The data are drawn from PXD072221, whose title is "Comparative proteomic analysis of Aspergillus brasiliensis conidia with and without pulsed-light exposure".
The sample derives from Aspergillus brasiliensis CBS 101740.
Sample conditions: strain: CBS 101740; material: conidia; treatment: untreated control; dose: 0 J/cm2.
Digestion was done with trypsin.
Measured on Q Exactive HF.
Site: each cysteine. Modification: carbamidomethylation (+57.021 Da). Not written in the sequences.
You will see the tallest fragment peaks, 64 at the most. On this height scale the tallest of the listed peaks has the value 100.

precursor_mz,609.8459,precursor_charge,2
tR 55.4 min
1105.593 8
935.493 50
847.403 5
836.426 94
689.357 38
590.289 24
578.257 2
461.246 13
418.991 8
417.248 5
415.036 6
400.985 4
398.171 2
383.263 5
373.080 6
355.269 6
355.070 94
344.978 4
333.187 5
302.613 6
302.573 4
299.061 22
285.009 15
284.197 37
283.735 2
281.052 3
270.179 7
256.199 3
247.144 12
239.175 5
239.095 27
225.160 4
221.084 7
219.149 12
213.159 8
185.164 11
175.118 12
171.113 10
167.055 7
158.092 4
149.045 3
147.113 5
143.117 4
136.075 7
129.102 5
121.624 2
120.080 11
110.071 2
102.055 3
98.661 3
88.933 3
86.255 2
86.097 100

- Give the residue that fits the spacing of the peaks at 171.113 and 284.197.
  Here the gap is 113.084, a match for leucine or isoleucine (L/I) with its residue mass of 113.084.

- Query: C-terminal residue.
  Arginine (R).

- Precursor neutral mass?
  The value is 1217.677 Da, the product of (m/z − 1.00728) and 2.

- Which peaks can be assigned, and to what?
  Imm-L/I 86.097
Imm-E 102.055
Imm-F 120.080
a2 143.117
y1-NH3 158.092
b2 171.113
y1 175.118
int(IV-CO) 185.164
int(IV) 213.159
int(VF-CO) 219.149
int(VF) 247.144
a3 256.199
int(GIV) 270.179
b3 284.197
y3 333.187
a4 355.269
b4 383.263
int(GIVF) 417.248
y4 461.246
y5 590.289
y6 689.357
y7 836.426
y8 935.493
y10 1105.593

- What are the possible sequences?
  LGIVFVEQGTR
Match probability: 99%

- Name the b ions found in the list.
  b2, b3 and b4.

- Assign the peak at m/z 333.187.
  The ion observed at m/z 333.187 is y3. It represents the last 3 residues (GTR), charge 1+.

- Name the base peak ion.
  The m/z 86.097 peak is Imm-L/I, meaning the immonium ion of leucine or isoleucine.

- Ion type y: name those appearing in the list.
  y1, y3, y4, y5, y6, y7, y8 and y10.